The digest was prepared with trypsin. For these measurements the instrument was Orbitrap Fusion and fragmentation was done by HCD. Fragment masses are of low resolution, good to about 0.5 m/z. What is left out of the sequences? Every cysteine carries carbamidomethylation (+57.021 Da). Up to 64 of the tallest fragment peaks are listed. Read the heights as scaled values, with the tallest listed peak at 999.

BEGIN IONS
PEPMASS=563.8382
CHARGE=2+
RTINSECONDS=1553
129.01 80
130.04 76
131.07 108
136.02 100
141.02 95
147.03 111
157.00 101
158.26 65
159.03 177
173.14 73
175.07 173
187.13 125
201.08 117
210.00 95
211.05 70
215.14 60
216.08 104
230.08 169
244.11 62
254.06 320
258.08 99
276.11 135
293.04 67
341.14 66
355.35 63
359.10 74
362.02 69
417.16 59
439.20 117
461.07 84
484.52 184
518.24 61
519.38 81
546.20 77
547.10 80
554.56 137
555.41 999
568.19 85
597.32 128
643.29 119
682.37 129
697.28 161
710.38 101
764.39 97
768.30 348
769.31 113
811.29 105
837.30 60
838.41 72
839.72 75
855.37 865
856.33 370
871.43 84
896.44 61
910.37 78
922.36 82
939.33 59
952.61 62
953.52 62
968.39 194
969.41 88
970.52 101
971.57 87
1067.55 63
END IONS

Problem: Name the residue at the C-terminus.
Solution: Arginine (R).

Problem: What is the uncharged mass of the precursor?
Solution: 1125.662 Da = 2 × (m/z − 1.00728).

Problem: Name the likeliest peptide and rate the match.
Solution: RVVEILQNR 99%

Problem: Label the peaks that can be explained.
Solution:
m/z 175.07: y1
m/z 417.16: y3
m/z 643.29: y5
m/z 871.43: y7
m/z 970.52: y8
m/z 355.35: b3
m/z 597.32: b5
m/z 710.38: b6
m/z 838.41: b7
m/z 157.00: y1-H2O
m/z 953.52: y8-NH3
m/z 129.01: a1

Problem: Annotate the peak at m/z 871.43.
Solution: Identity of m/z 871.43: y7 - the last 7 residues (VEILQNR), charge 1+.

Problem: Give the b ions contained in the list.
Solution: b3, b5, b6 and b7.

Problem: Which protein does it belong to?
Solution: Plasma membrane ATPase 1 (PMA1, P05030), residues 617 to 625 (not unique: other genes encoding it, 1).